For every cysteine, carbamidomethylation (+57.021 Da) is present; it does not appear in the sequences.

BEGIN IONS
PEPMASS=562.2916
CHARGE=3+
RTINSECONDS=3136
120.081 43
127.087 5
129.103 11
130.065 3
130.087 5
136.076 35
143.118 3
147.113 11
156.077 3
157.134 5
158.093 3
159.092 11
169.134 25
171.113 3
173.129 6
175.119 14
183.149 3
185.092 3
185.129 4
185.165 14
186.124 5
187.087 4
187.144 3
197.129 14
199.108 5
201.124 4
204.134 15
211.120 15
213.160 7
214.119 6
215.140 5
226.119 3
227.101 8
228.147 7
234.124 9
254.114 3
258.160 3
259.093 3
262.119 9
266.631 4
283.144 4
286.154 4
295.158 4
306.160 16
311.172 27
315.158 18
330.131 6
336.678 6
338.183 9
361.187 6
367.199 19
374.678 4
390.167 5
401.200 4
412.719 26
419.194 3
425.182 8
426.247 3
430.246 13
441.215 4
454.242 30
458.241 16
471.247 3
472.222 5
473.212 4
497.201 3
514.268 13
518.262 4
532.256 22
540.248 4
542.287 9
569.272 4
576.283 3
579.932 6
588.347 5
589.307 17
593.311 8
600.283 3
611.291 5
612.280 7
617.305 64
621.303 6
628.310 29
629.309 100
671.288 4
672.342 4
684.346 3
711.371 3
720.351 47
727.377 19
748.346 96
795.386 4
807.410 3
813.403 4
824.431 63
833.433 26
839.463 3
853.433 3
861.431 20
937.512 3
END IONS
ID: ARPEYMLPVNFYGK
Reliability: very strong, 99%
Modified residues: none
Formula: C79H117N19O20S
Theoretical neutral mass: 1683.8443 Da
Share of listed intensity explained: 64%
Bonds covered: 12 of 13
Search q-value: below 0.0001
Order not fixed by the main ion series: P3-E4
Matched peaks:
y1 147.11
y2 204.13
y3 367.20
y4 514.27
y5 628.31
y6 727.38
y7 824.43
y7^2 412.72
y8 937.51
y13^2 807.41
b2 228.15
b4 454.24
b5 617.31
b6 748.35
b6^2 374.68
b7 861.43
y1-H2O 129.10
y1-NH3 130.09
y2-H2O 186.12
y12-H2O^2 720.35
b2-NH3 211.12
b5-NH3 600.28
a4 426.25
a5 589.31
a7 833.43
int. PV-CO 169.13
int. PV 197.13
int. PE-CO 199.11
int. VN 214.12
int. PE 227.10
int. NF-CO 234.12
int. NF 262.12
int. PVN 311.17
int. VNF 361.19
int. PEY 390.17
int. NFY 425.18
int. PVNF 458.24
int. PVNFY 621.30
imm(F) 120.08
imm(Y) 136.08

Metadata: Digested with trypsin. Fragmentation | HCD.